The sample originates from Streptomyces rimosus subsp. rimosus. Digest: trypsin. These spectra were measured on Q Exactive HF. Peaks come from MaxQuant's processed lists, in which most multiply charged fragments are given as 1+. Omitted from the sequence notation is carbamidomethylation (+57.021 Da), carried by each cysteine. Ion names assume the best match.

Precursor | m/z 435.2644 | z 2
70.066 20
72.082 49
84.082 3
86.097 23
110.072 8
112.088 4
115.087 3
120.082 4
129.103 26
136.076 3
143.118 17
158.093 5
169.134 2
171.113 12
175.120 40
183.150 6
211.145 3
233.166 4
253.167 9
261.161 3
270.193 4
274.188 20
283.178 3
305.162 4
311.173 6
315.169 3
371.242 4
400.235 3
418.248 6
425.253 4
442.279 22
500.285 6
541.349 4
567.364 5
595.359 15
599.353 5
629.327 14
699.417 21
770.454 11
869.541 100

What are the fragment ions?
175.120 = y(1) +R, 442.279 = y(4) +PIG, 541.349 = y(5) +V, 699.417 = y(7) +GT, 770.454 = y(8) +A, 171.113 = b(2) +VA, 158.093 = y(1)-NH3, 425.253 = y(4)-NH3, 311.173 = b(4)-H2O, 143.118 = a(2), 183.150 = internal PI-CO, 211.145 = internal PI, 70.066 = P immonium, 72.082 = V immonium, 86.097 = L/I immonium, 112.088 = R-NH3 immonium

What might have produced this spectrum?
VAGTVPIGR
Conf.: very strong, 99%

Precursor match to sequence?
By calculation the m/z is 435.2638, which means an error of +1.4 ppm.

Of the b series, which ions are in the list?
b2.